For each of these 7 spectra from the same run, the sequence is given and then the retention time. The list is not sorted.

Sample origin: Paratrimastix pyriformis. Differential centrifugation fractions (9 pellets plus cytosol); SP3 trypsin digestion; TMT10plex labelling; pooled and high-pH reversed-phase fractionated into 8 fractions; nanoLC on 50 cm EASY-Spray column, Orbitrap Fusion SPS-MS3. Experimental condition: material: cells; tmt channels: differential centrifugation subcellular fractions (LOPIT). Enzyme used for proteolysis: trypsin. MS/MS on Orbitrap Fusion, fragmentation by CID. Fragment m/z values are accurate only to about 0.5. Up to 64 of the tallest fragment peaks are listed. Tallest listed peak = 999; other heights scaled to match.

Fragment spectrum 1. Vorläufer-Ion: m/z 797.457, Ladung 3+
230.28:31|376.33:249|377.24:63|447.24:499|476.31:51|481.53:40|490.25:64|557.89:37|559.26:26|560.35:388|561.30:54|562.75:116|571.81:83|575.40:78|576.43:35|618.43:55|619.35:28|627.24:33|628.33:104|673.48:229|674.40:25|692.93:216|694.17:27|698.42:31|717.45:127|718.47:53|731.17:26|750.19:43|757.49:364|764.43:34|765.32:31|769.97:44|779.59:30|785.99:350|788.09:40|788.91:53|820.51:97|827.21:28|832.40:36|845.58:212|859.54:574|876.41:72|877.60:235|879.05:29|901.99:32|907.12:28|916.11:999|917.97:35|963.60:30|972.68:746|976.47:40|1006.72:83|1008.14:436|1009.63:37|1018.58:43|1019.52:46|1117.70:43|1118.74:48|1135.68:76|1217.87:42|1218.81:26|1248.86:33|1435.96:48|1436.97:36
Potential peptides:
1) [+229.1629]-VGAGLHQSYLEEGFLLAK[+229.1629] (prob. 0.99)
Peaks accounted for: b15(2+) (916.11), b16(2+) (972.68), b14(2+) or y6-H2O (859.54), y2 (447.24), b17(2+) (1008.14), y3 (560.35), b12(2+) (757.49), b13(2+) (785.99), y1 (376.33), y6 (877.60), y4 (673.48), b11(2+) (692.93), b9-H2O(2+) (562.75), b10(2+) (628.33), y5 (820.51), y7 (1006.72), b9(2+) (571.81), y8 (1135.68), b8(2+) (490.25), y1+i (377.24), y3+i (561.30), y8-H2O (1117.70), b6 (764.43), y9 (1248.86), b16-H2O(2+) (963.60), y4+i (674.40)
RT: 121.6 min

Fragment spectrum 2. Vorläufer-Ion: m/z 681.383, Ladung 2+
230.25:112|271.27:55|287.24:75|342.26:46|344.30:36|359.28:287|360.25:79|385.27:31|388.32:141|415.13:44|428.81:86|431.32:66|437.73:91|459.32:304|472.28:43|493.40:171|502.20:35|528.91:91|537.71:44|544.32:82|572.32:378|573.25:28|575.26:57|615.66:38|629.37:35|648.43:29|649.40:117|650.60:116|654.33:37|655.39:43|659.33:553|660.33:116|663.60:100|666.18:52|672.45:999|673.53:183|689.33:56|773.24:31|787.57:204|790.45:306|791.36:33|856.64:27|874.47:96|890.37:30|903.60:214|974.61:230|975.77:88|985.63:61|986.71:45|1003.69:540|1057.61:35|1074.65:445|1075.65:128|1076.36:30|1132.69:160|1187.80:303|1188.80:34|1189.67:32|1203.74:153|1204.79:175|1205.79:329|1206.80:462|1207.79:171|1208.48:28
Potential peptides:
1) [+229.1629]-GTAITNSEAIR (prob. 0.99)
Peaks accounted for: prec-H2O(2+) (672.45), b8 (1003.69), b9 (1074.65), b4 (572.32), y7 (790.45), b3 (459.32), b10 (1187.80), y3 (359.28), y9 (974.61), y8 (903.60), b6 (787.57), b2 (388.32), y10 (1075.65), b7 (874.47), y9+i (975.77), b1 (287.24), a3 (431.32), b8-H2O (985.63), y5 (575.26), y6 (689.33), y2-NH3 (271.27), y3-NH3 (342.26), b5-H2O (655.39), b10+i (1188.80), y7+i (791.36), b4+i (573.25), b7-H2O (856.64)
RT: 58.7 min

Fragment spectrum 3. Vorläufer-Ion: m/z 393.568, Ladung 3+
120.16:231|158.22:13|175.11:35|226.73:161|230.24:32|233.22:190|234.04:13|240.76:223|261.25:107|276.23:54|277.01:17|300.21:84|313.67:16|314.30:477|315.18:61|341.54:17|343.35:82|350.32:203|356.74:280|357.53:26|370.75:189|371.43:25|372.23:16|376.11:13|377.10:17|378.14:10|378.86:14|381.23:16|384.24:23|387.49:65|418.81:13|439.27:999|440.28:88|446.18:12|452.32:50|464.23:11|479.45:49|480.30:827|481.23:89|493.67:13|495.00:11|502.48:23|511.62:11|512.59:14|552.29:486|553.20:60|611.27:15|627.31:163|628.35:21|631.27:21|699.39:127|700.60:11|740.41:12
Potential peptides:
1) [+229.1629]-LHFIYTR (prob. 0.99)
Peaks accounted for: y3 (439.27), b2 (480.30), y4 (552.29), b3(2+) (314.30), imm F (120.16), b2(2+) (240.76), y5(2+) (350.32), b4(2+) (370.75), b3 (627.31), y5 (699.39), b2+i (481.23), y3+i (440.28), b1 (343.35), y4+i (553.20), y2 (276.23), y1 (175.11), b3+i (628.35)
RT: 75.3 min

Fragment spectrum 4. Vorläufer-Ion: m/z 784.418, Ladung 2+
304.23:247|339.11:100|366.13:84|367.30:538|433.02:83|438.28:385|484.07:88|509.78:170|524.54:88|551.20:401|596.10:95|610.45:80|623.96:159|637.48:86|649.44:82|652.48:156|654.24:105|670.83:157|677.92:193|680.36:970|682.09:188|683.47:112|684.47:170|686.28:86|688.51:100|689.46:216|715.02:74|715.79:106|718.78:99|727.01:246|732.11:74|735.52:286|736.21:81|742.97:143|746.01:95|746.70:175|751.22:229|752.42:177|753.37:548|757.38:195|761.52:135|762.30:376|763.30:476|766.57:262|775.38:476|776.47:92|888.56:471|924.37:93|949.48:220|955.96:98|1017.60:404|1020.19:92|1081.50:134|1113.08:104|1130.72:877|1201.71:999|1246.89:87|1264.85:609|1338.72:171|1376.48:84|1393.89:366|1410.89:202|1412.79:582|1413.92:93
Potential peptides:
1) [+229.1629]-HALETPASVEER (prob. 0.99)
Peaks accounted for: y11 (1201.71), b4 (680.36), y10 (1130.72), b10 (1264.85), b1 (367.30), prec-H2O(2+) (775.38), y8 (888.56), y9 (1017.60), b3 (551.20), b2 (438.28), b11 (1393.89), y2 (304.23), b7 (949.48), a4 (652.48), b10-H2O (1246.89)
RT: 51.5 min

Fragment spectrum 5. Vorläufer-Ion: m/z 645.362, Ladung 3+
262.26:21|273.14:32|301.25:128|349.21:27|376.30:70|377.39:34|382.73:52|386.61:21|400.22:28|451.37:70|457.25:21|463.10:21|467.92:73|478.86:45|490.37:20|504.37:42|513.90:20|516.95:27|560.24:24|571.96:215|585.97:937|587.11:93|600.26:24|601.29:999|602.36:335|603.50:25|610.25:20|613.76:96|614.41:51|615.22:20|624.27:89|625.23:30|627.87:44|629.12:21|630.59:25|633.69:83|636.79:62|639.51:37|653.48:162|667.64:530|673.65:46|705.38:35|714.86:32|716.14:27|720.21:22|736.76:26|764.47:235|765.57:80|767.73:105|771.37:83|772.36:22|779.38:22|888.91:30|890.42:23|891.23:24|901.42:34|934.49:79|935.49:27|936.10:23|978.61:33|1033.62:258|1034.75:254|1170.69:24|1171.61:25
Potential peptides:
1) [+229.1629]-VQQWYVHYPQK[+229.1629] (prob. 0.99)
Peaks accounted for: y3 (601.29), b7(2+) (585.97), b8(2+) (667.64), y3+i (602.36), b6 (1033.62), y4 (764.47), a1 or y3(2+) (301.25), y4+i (765.57), b5 (934.49), b5(2+) (467.92), y1 (376.30), y5(2+) (451.37), y4(2+) (382.73), y2 (504.37), y5 (901.42), b5+i (935.49), b7 (1170.69), b2 (457.25)
RT: 87.5 min

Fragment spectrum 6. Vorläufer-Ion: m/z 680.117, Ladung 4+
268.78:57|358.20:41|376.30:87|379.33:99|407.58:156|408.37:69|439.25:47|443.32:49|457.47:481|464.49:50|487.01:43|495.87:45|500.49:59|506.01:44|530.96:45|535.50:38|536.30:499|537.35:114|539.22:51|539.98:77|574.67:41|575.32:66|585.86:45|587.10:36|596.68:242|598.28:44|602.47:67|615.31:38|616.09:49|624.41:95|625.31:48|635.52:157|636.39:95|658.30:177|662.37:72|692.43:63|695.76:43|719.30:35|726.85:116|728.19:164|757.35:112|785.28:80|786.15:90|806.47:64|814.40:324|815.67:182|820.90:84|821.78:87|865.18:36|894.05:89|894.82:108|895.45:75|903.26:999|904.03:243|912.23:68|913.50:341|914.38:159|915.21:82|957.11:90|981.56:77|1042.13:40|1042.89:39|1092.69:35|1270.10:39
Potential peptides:
1) [+229.1629]-MPEAVGVPMESIVASIANGVC[+57.0215]K[+229.1629] (prob. 0.99)
Peaks accounted for: y15(2+) (903.26), y2 (536.30), b7(2+) (457.47), b7 (913.50), b6 (814.40), b4 (658.30), b7+i (914.38), y3 (635.52), b12-H2O(2+) (726.85), y2+i (537.35), b5 (757.35), b5(2+) (379.33), y10(2+) (624.41), y15-H2O(2+) (894.05), y1 (376.30), b14(2+) (820.90), b7-H2O (895.45), y5 (806.47), y4 (692.43), y2(2+) (268.78), y6(2+) (439.25), y7(2+) (495.87), b19(2+) (1042.13)
RT: 168.5 min

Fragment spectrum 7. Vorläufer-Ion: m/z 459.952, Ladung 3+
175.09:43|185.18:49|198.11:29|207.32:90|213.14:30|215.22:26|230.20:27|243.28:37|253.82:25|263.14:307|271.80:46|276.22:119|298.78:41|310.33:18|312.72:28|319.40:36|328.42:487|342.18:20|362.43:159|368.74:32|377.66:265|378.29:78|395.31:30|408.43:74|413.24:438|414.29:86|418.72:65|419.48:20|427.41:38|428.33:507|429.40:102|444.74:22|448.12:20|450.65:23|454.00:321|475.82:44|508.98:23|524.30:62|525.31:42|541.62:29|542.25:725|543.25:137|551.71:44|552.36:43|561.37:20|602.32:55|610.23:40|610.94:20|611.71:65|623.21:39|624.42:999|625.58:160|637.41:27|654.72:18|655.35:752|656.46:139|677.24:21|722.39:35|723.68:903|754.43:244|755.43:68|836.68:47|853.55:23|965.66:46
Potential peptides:
1) [+229.1629]-VVPVVIEHTR (prob. 0.99)
Peaks accounted for: b4 (624.42), y5 (655.35), y4 (542.25), b2 (428.33), y5(2+) (328.42), y3 (413.24), prec-H2O(3+) (454.00), y6(2+) (377.66), y6 (754.43), b4+i (625.58), b5(2+) (362.43), y5+i (656.46), y4+i (543.25), y2 (276.22), b2+i (429.40), y3(2+) (207.32), y3+i (414.29), y6+i (755.43), y4-H2O (524.30), b6 (836.68), b7 (965.66), y8(2+) (475.82), y1 (175.09), y7(2+) (427.41), y3-H2O (395.31), y7 (853.55)
RT: 74.9 min